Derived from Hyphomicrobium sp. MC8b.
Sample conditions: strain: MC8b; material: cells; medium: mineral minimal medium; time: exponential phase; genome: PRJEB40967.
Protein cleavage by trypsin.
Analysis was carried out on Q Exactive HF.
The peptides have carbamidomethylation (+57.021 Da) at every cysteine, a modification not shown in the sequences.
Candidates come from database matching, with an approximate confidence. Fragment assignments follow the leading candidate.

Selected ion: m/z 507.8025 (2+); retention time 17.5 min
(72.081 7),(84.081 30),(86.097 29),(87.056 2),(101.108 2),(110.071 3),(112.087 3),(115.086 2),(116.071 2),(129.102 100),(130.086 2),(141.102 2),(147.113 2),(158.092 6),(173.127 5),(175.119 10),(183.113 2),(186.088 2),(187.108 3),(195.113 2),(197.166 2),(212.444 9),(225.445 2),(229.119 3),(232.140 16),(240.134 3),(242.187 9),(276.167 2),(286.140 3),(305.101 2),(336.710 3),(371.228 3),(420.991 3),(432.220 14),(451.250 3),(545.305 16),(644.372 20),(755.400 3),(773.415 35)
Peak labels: 175.119 -> y1, 232.140 -> y2, 432.220 -> y4, 545.305 -> y5, 644.372 -> y6, 773.415 -> y7, 242.187 -> b2, 371.228 -> b3, 158.092 -> y1-NH3, 755.400 -> y7-H2O, 229.119 -> internal EV, 72.081 -> Imm-V, 84.081 -> Imm-K-NH3, 86.097 -> Imm-L/I, 101.108 -> Imm-K, 112.087 -> Imm-R-NH3
Proposed peptide: LKEVIAEGR (prob. 99%)
Chemical formula: C44H79N13O14
Precursor error: +3.4 ppm
Cleavages seen: 6 of 8
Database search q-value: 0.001
Precursor neutral mass: 1013.590 Da
Order not shown by the fragments: L1-K2, A6-E7